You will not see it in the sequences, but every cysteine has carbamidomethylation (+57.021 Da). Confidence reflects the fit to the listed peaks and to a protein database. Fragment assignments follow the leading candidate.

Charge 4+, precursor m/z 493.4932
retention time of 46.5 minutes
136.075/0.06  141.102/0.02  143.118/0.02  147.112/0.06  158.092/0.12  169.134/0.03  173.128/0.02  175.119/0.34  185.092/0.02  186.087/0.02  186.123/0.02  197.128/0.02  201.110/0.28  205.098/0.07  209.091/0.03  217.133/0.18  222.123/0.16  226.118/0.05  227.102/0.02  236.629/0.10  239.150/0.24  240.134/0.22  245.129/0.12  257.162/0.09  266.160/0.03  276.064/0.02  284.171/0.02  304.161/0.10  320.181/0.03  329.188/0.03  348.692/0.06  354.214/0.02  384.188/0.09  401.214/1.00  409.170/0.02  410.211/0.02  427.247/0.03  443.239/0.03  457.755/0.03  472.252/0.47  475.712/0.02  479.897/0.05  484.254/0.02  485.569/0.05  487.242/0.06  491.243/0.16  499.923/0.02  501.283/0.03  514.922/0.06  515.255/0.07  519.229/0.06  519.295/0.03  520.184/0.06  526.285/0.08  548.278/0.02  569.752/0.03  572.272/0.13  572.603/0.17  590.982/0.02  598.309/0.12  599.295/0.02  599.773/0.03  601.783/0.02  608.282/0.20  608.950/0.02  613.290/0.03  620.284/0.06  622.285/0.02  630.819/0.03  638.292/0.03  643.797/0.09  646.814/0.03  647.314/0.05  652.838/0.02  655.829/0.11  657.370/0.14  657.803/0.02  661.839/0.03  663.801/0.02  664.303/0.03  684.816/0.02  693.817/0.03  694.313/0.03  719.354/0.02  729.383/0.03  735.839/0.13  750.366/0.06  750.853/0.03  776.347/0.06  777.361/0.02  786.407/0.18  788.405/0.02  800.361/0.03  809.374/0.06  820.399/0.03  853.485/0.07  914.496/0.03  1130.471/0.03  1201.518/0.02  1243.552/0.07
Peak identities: {"175.12": "y1", "304.16": "y2", "401.21": "y3", "201.11": "y3^2", "472.25": "y4", "236.63": "y4^2", "729.38": "y7", "786.41": "y8", "914.50": "y9", "457.76": "y9^2", "526.29": "y10^2", "598.31": "y12^2", "655.83": "y13^2", "735.84": "y14^2", "809.37": "y15^2", "572.27": "y16^3", "257.16": "b2", "354.21": "b3", "501.28": "b4", "776.35": "b6", "693.82": "b13^2", "750.37": "b14^2", "158.09": "y1-17", "384.19": "y3-17", "284.17": "y5-18^2", "646.81": "y13-18^2", "647.31": "y13-17^2", "800.36": "y15-18^2", "239.15": "b2-18", "240.13": "b2-17", "484.25": "b4-17", "684.82": "b13-18^2", "777.36": "b15-17^2", "186.12": "internal-KG", "209.09": "internal-PE-18", "217.13": "internal-PF-28", "226.12": "internal-QP", "227.10": "internal-PE", "245.13": "internal-PF", "266.16": "internal-HK", "276.06": "internal-CD", "520.18": "internal-PFCD", "572.60": "y16^3+i", "694.31": "b13^2+i"}
Peptide call: KQPFCDGSHKGSGIAPER
P(correct): 99%
Mods: only the fixed ones
Elemental formula: C83H131N27O27S
Precursor error: +0.4 ppm
Share of listed intensity explained: 67%
Cleavages seen: 14 of 17
From protein: Iron-binding zinc finger CDGSH type domain-containing protein (NEMVEDRAFT_v1g81828, A7RHW5)
Species: Nematostella vectensis
Neutral mass: 1969.944 Da

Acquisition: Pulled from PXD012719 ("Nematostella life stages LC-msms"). Biological source: Nematostella vectensis. The proteins underwent trypsin digestion. Precursors were fragmented using HCD; instrument: Q Exactive.